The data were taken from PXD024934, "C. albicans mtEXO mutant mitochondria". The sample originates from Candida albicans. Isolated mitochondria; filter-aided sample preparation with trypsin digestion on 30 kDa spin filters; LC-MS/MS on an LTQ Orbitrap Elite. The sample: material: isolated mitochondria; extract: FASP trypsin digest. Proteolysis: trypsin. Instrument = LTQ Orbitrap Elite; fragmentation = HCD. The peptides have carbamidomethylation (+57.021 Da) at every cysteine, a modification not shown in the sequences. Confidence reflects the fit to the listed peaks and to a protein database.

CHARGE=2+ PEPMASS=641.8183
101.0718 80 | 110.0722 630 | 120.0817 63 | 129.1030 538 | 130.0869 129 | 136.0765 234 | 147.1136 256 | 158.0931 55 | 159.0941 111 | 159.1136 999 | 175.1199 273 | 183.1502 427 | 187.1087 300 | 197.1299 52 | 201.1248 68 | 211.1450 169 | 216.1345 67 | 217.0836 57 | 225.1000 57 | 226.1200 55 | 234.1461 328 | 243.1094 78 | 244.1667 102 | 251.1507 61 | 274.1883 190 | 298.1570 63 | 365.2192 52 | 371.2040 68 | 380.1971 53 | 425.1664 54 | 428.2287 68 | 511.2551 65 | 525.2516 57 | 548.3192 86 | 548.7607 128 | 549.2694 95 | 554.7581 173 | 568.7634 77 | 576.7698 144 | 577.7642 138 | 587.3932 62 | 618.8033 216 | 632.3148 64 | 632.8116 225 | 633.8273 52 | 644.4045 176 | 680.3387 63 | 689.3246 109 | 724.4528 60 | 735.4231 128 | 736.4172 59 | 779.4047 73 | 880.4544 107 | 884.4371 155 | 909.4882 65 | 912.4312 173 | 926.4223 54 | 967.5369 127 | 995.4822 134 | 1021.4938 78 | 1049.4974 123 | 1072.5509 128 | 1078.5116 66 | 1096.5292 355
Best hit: none found